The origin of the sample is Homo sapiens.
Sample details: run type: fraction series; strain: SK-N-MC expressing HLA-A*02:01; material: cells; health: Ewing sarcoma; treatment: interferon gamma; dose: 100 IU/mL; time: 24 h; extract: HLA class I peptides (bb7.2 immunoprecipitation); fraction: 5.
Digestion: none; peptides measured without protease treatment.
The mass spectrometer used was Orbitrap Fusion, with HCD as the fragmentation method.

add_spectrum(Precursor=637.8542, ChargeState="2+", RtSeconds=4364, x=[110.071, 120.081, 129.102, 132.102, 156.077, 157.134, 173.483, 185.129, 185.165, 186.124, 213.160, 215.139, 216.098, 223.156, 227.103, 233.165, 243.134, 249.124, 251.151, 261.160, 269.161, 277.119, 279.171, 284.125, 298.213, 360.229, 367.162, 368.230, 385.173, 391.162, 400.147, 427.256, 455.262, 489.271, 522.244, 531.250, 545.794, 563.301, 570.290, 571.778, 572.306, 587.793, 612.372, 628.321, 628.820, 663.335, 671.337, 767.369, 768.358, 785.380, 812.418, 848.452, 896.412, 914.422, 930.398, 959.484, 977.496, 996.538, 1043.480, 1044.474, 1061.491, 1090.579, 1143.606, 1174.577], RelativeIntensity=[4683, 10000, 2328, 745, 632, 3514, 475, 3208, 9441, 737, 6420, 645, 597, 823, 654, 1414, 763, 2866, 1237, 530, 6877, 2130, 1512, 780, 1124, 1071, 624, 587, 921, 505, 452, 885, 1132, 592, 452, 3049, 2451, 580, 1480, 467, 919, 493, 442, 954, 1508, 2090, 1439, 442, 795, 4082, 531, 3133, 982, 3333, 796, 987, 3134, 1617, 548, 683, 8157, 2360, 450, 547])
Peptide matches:
- ALLEGKPEGTFL [firm, 99%]
Mods: none; Calculated mass: 1273.6918 Da; Share of listed intensity explained: 35%; Observed mass: 1273.694 Da; Order not shown by the fragments: A1-L2, G5-K6, P7-T10
Peak identities: 132.102 y1 | 279.171 y2 | 663.335 y6 | 848.452 y8 | 977.496 y9 | 1090.579 y10 | 545.794 y10++ | 185.129 b2 | 298.213 b3 | 427.256 b4 | 612.372 b6 | 996.538 b10 | 1143.606 b11 | 572.306 b11++ | 261.160 y2-H2O | 959.484 y9-H2O | 563.301 b11-H2O++ | 157.134 a2 | 284.125 int(PEG) | 385.173 int(PEGT) | 120.081 imm. F
Likely co-fragmented peptide: VLFENTDSVHL, charge 2, m/z 637.33; its peaks: 213.160 b2 | 269.161 y2 | 360.229 b3 | 368.230 y3 | 455.262 y4 | 489.271 b4 | 570.290 y5 | 671.337 y6 | 785.380 y7 | 914.422 y8 | 1061.491 y9 | 1174.577 y10